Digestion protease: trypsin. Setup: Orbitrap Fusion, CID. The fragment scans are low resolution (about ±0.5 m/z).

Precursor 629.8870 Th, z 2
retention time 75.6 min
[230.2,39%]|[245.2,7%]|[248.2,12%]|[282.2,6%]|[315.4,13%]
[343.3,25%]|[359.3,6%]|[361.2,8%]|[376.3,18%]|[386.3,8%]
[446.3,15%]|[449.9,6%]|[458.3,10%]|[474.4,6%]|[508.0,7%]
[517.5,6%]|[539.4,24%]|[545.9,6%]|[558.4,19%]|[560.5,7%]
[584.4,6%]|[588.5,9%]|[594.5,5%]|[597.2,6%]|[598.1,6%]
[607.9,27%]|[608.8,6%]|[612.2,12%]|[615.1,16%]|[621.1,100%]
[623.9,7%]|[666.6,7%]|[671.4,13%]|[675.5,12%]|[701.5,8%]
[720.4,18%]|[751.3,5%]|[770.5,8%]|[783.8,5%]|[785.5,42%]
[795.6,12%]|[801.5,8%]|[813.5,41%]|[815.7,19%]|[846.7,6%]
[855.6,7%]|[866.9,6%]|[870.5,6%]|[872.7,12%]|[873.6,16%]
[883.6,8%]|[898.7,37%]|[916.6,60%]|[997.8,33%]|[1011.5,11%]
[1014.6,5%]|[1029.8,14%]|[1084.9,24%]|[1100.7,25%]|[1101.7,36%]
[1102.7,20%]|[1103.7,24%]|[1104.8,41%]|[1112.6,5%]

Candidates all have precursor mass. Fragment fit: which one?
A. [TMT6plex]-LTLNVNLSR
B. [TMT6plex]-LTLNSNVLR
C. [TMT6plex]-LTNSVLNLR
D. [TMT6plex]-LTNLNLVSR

(D)
In terms of matched b and y ions, the counts are 10 for A, 8 for B, 7 for C and 14 for D.

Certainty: 0.99
Labelled peaks: 361.2 (y_3) | 474.4 (y_4) | 588.5 (y_5) | 701.5 (y_6) | 815.7 (y_7) | 916.6 (y_8) | 343.3 (b_1) | 558.4 (b_3) | 671.4 (b_4) | 785.5 (b_5) | 898.7 (b_6) | 997.8 (b_7) | 1084.9 (b_8) | 245.2 (y_2-17) | 315.4 (a_1) | 621.1 (precursor-18^2)